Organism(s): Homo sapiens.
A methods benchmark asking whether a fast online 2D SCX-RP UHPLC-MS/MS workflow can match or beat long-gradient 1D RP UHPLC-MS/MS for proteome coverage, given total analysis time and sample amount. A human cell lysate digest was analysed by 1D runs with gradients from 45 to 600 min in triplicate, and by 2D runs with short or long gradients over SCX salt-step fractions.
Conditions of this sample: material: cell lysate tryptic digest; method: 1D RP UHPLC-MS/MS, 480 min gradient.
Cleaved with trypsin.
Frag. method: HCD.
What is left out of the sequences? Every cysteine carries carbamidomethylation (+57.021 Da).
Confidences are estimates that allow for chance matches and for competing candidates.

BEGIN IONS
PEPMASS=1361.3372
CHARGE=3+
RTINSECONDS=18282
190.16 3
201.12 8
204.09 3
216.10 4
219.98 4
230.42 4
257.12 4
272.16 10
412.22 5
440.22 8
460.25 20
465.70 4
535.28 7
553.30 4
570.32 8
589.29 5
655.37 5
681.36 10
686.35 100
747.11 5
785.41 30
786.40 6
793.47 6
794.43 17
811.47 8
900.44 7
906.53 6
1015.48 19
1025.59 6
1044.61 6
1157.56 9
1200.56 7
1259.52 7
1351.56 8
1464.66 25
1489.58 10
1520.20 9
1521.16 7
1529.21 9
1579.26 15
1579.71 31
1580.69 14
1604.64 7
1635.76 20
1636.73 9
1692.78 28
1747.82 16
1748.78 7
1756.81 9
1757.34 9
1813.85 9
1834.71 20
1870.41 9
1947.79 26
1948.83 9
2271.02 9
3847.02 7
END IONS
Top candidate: SLAANLQLLTQ[+0.9840]GQSEQKPLILTEDDDEDDDVPEGVER (confidence 70%); else SLAANLQLLTQGQSEQKPLILTEDDDEDDDVPEGVER with an M+1 precursor (confidence 20%)
Either deamidation, or the instrument picked a heavier isotope.
Species: Homo sapiens | Observed mass: 4080.990 Da
Matched peaks for the first candidate: y6 = 686.35; y28++ = 1579.71; y7 = 785.41; y30++ = 1692.78; y17 = 1947.79; y26++ = 1464.66; y16 = 1834.71; y4 = 460.25; y9 = 1015.48; b8-NH3 = 794.43; y31-H2O++ = 1747.82; b3 = 272.16; y13 = 1489.58; b7-NH3 = 681.36; y31++ = 1756.81; y27-H2O++ = 1520.20; y27++ = 1529.21; y33++ = 1870.41; y20 = 2271.02; b6 = 570.32; b8 = 811.47; b2 = 201.12; b5-NH3 = 440.22; y14 = 1604.64; y8 = 900.44; y11 = 1259.52; b10 = 1025.59; b9-H2O = 906.53; y5 = 589.29; b6-NH3 = 553.30; internal-AAN = 257.12; internal-QS = 216.10